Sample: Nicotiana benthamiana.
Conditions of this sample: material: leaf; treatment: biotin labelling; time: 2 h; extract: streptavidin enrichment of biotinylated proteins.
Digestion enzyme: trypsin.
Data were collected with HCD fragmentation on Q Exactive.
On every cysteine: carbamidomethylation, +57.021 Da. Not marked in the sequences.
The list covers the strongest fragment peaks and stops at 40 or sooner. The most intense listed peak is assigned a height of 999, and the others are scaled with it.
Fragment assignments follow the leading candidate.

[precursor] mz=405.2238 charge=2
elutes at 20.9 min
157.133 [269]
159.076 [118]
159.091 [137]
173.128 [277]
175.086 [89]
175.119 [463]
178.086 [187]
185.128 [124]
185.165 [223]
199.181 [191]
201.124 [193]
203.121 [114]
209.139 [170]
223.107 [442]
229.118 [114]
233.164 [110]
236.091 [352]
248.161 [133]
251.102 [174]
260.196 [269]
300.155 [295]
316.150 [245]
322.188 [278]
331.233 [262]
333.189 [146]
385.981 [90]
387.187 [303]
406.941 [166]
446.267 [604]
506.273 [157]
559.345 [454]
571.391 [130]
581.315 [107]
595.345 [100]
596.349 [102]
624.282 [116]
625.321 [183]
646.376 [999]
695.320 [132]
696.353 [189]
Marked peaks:
a2+ 223.11
b2+ 251.10
y2+ 260.20
int. IDA 300.16
int. SID 316.15
y3+ 331.23
int. SIDA 387.19
y5+ 559.35
y6+ 646.38
Sequence: YSIDALK, probability 95%
Mods: none; Chemical formula: C37H60N8O12; Share of listed intensity explained: 37%